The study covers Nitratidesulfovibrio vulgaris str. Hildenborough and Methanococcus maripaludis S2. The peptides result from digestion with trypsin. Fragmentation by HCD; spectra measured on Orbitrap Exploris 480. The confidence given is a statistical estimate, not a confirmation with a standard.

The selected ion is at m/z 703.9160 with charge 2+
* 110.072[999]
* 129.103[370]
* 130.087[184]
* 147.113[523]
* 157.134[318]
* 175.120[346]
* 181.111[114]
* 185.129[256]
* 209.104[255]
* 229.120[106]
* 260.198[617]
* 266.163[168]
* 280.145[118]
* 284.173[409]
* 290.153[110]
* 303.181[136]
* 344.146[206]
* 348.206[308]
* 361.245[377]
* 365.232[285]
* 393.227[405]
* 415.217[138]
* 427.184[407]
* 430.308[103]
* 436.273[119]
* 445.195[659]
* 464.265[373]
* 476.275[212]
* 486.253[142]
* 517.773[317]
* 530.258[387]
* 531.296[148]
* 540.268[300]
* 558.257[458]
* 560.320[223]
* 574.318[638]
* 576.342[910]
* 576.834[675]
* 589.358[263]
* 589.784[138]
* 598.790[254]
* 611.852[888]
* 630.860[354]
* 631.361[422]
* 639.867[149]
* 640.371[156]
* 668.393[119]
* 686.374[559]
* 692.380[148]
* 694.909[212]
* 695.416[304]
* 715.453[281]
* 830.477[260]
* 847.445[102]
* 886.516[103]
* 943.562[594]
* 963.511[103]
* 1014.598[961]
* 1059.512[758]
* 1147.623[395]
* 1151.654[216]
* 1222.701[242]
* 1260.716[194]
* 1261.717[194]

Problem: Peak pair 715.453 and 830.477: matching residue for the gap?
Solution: The gap equals 115.024 and corresponds to aspartate (D), which has a residue mass of 115.027.

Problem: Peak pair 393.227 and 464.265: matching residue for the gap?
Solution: The gap equals 71.038 and corresponds to alanine (A), which has a residue mass of 71.037.

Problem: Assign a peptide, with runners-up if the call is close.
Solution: AIAHAIDREGIIK
Reliability: firm

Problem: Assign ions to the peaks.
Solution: 110.072 imm(H); 129.103 y1-H2O; 130.087 y1-NH3; 147.113 y1; 157.134 a2; 181.111 internal AH-CO; 185.129 b2; 209.104 internal AH; 229.120 internal ID; 260.198 y2; 365.232 a4; 393.227 b4; 430.308 y4; 464.265 b5; 517.773 b10²⁺; 574.318 b11²⁺; 611.852 y11²⁺; 630.860 b12²⁺; 631.361 b12²⁺ 13C; 668.393 y12²⁺; 692.380 b7; 694.909 p-H2O²⁺; 695.416 p-H2O²⁺ 13C; 715.453 y6; 830.477 y7; 943.562 y8; 1014.598 y9; 1147.623 b11; 1151.654 y10; 1222.701 y11; 1260.716 b12; 1261.717 b12 13C

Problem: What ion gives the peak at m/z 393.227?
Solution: m/z 393.227 corresponds to b4, i.e. the first 4 residues (AIAH), charge 1+.